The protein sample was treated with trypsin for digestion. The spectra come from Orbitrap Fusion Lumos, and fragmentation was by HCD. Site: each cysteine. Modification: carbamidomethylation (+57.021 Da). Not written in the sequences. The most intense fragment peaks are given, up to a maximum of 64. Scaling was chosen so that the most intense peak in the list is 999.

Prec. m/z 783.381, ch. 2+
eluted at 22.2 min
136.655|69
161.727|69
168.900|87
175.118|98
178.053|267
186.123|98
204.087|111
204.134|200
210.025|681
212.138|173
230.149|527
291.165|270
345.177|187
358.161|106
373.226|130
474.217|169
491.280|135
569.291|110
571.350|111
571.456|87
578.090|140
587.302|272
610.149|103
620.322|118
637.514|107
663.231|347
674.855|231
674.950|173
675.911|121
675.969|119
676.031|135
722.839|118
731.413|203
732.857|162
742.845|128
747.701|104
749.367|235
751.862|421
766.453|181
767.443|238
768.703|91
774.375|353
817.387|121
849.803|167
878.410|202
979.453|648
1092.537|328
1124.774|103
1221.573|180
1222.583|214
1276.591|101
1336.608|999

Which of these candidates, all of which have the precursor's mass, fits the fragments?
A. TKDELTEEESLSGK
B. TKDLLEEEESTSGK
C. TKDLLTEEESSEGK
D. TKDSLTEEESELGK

Option: A; peptide: TKDELTEEESLSGK. Matched b and y fragment ions: 16 for A, 8 for B, 7 for C and 6 for D.

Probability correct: 99%
Ions assigned:
204.134,y_2
291.165,y_3
491.280,y_5
620.322,y_6
749.367,y_7
878.410,y_8
979.453,y_9
1092.537,y_10
1221.573,y_11
1336.608,y_12
732.857,y_13²⁺
230.149,b_2
345.177,b_3
474.217,b_4
587.302,b_5
817.387,b_7
186.123,y_2-H2O
212.138,b_2-H2O
569.291,b_5-H2O
774.375,p-H2O²⁺
358.161,internal DEL
1222.583,y_11 isotope